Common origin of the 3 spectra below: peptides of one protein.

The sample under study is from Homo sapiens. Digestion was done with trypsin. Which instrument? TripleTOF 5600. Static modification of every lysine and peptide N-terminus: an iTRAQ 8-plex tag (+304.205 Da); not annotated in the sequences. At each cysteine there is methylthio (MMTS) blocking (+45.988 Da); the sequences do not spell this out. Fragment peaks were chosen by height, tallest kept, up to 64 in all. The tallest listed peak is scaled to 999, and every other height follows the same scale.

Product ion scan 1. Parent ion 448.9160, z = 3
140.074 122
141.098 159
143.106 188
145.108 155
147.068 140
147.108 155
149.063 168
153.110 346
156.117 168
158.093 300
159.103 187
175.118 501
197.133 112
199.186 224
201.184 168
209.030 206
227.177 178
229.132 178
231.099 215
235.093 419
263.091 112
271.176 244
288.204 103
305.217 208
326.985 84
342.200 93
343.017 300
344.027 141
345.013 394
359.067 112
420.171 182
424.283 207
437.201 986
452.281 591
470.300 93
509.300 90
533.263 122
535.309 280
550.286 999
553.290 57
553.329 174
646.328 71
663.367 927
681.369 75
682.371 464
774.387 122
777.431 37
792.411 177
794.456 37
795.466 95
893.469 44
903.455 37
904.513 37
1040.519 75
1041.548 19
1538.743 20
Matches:
* FTEILCLR, confident
Ion assignments: y1-NH3 = 158.09, y1 = 175.12, int IL = 227.18, int TE = 231.10, int LC-CO = 235.09, int LC = 263.09, y2-NH3 = 271.18, y2 = 288.20, y3-NH3 = 420.17, a1 = 424.28, y3 = 437.20, b1 = 452.28, y4-NH3 = 533.26, y4 = 550.29, b2 = 553.33, y5 = 663.37, b3 = 682.37, y6 = 792.41, y7 = 893.47

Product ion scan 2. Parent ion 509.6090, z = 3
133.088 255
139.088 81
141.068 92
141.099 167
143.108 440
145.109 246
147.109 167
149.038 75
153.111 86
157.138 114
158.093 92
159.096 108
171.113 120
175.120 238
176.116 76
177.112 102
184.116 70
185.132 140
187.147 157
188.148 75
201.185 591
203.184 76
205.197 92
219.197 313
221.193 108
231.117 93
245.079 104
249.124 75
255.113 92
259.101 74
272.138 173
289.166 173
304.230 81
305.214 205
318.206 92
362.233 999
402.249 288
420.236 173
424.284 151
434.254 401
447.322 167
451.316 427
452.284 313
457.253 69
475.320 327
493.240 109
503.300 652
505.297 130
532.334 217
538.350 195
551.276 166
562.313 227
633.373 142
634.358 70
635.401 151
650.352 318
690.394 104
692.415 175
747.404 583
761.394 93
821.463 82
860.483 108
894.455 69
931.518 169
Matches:
* GIGTDEFTLNR, confident
Ion assignments: y1-NH3 = 158.09, y1 = 175.12, y2-NH3 = 272.14, y2 = 289.17, tag ion = 305.21, b1 = 362.23, y3 = 402.25, a2 = 447.32, b2 = 475.32, y4 = 503.30, b3 = 532.33, y5 = 650.35, y6-H2O = 761.39

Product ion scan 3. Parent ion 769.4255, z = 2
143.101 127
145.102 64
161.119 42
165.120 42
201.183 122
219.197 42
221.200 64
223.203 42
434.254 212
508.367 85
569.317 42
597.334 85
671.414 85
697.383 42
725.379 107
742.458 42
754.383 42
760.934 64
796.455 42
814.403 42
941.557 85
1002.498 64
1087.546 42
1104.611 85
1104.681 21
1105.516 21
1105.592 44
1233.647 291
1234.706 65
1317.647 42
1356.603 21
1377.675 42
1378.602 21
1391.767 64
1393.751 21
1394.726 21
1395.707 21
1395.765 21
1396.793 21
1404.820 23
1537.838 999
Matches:
* EYQAAYGK, fairly confident
Ion assignments: b1 = 434.25, a2 = 569.32, b2 = 597.33, y3 = 671.41, a3 = 697.38, b3 = 725.38, y4 = 742.46, p-NH3++ = 760.93, y5-NH3 = 796.46, y6 = 941.56, b7 = 1087.55, y7 = 1104.61

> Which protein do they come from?
Annexin A3 (ANXA3, P12429).

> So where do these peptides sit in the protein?
EYQAAYGK (59-66), FTEILCLR (197-204), GIGTDEFTLNR (264-274).

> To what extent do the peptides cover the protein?
Sequence coverage: 27/323 residues, 8%.